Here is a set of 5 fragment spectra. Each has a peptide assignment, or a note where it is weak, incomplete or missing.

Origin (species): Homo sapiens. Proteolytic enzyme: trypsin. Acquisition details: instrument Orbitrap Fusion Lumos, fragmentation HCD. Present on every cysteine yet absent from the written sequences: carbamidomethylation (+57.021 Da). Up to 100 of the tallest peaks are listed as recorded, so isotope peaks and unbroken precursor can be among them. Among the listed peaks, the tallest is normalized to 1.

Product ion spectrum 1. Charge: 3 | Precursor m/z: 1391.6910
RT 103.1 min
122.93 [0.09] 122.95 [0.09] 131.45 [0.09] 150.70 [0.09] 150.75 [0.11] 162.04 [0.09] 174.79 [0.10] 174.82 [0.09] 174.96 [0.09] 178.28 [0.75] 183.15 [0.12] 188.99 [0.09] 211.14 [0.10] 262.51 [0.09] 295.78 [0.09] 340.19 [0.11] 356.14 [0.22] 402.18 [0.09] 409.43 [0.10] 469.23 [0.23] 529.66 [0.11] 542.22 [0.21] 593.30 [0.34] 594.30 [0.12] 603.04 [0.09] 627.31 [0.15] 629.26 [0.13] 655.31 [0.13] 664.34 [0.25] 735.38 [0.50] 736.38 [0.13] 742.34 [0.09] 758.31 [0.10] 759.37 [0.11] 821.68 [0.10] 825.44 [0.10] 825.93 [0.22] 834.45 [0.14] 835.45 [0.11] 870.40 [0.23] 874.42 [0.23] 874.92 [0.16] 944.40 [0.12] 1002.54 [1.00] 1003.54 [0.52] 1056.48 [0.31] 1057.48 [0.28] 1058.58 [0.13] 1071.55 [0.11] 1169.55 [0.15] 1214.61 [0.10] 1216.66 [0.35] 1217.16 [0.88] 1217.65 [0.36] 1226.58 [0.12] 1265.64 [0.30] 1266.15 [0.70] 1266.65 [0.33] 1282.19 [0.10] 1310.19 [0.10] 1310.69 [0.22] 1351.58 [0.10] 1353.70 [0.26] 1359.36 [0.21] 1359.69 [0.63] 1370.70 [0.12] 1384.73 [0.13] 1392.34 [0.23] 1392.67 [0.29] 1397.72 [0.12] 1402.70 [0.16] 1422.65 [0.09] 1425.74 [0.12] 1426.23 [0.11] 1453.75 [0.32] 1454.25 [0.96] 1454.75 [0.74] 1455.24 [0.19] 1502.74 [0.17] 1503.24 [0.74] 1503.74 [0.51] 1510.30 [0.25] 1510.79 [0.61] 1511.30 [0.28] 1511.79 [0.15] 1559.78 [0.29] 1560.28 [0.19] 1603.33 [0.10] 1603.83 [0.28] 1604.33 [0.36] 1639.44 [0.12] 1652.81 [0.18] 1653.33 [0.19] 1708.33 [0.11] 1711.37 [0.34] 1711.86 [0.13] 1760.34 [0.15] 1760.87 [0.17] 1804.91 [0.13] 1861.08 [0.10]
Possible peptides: unassigned

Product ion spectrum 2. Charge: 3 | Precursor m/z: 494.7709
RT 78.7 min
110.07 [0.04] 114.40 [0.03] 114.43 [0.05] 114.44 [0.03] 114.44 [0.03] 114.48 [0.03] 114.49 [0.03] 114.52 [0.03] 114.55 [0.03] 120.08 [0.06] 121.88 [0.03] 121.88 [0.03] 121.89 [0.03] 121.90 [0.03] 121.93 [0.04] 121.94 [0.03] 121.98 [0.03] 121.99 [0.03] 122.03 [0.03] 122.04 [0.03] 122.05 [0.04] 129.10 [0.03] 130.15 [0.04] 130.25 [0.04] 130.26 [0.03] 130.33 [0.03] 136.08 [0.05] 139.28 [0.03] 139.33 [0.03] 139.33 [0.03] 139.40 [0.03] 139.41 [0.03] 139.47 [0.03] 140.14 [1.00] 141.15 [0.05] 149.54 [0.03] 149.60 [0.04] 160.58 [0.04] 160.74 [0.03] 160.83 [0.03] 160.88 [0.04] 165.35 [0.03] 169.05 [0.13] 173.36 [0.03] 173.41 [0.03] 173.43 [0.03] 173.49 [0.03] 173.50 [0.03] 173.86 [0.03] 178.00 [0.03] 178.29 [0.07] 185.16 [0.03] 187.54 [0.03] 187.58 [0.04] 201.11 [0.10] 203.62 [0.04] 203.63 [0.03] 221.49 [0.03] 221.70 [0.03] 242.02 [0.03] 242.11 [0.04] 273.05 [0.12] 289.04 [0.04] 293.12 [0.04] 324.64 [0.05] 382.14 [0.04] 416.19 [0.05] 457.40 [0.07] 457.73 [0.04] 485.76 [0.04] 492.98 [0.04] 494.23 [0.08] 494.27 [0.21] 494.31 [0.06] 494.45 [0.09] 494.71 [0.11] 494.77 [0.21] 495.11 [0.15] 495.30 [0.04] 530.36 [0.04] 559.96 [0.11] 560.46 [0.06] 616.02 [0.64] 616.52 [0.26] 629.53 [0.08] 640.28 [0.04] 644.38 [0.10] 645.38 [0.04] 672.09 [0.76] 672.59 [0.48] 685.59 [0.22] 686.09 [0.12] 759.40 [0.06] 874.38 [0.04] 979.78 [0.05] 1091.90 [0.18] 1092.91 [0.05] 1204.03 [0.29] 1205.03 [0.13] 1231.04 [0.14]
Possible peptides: no reliable match

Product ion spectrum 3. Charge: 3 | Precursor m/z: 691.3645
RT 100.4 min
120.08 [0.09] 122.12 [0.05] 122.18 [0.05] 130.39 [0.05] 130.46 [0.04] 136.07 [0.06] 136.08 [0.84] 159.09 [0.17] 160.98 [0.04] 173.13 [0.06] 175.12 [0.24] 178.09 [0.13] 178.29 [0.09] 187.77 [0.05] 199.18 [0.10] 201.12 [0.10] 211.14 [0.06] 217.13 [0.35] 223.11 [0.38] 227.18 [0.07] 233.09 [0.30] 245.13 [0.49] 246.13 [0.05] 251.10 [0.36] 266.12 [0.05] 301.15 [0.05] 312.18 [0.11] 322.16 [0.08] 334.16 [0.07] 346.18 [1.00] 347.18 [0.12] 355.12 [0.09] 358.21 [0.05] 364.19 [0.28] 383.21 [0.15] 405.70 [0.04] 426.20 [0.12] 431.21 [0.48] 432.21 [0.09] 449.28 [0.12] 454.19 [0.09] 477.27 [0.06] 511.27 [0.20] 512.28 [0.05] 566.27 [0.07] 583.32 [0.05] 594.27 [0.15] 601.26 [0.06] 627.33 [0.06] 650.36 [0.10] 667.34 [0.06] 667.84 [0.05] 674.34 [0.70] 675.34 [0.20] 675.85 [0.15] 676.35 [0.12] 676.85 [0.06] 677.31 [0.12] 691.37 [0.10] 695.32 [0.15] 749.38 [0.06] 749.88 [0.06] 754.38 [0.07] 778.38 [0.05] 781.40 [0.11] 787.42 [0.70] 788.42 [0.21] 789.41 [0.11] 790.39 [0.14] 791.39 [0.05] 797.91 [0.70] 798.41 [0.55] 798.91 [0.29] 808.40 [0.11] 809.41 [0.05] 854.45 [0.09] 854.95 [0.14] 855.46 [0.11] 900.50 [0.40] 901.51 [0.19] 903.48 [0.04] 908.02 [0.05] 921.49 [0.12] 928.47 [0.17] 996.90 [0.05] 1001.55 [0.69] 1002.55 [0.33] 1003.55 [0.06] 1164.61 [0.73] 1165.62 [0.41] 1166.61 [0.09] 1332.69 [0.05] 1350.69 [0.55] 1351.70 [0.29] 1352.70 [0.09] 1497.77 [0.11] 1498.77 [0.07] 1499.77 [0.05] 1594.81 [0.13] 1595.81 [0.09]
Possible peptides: no reliable match

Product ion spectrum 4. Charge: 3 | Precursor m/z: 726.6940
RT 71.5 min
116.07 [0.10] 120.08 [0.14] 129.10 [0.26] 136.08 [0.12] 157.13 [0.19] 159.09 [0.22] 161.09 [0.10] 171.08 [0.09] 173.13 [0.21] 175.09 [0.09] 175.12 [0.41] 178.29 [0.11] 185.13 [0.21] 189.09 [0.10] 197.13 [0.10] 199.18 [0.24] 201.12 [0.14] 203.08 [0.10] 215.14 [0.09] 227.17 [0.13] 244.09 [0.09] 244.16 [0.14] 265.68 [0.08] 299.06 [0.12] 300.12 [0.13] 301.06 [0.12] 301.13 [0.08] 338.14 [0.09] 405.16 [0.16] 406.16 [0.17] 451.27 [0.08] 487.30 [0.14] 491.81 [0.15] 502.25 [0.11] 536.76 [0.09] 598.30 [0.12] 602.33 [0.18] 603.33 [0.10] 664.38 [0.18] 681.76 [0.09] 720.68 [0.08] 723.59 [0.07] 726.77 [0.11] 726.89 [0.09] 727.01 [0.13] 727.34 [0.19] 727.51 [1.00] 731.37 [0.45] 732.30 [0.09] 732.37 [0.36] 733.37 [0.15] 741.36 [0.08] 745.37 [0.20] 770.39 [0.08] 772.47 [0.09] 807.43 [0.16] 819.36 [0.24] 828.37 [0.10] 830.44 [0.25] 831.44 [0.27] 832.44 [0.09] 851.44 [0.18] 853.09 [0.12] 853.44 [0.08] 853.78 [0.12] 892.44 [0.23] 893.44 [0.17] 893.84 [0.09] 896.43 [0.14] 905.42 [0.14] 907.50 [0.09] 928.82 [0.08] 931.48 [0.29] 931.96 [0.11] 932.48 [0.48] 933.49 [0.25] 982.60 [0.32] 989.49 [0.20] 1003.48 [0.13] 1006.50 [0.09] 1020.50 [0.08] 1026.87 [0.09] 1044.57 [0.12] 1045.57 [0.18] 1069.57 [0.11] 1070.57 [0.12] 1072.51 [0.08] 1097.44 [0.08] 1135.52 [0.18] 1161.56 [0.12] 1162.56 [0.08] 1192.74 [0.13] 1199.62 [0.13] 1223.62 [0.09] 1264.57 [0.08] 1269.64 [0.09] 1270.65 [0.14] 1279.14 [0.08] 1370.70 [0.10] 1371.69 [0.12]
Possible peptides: none found

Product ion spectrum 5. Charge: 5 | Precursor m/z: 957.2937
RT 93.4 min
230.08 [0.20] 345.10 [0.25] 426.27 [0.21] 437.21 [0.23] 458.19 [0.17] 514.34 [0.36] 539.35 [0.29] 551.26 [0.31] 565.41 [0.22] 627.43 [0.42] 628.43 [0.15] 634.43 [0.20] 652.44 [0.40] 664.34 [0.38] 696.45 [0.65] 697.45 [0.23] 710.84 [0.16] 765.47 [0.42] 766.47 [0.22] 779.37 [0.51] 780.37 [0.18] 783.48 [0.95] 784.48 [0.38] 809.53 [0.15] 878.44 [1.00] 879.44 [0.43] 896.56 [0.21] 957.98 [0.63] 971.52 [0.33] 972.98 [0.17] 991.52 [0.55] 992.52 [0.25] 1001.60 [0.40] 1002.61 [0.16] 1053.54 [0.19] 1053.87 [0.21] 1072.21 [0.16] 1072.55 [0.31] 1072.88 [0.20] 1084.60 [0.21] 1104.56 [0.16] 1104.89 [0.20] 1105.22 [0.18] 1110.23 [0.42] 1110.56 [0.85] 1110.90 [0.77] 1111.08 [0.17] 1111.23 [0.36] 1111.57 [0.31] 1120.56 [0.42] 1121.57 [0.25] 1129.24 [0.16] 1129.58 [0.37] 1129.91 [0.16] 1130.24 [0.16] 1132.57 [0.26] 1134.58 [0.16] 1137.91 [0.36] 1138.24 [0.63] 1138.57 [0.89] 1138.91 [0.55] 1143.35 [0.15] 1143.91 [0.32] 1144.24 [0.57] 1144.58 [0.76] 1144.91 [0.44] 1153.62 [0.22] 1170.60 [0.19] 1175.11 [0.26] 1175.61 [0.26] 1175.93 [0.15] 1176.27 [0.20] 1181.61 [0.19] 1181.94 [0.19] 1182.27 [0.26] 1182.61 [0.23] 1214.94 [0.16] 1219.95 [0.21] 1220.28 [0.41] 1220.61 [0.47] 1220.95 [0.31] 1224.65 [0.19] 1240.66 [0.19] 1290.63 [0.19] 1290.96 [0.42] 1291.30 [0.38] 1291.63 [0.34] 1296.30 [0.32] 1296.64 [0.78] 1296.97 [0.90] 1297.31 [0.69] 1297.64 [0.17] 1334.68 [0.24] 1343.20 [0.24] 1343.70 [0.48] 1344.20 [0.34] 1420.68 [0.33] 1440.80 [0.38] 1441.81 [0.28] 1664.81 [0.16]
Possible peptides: no confident match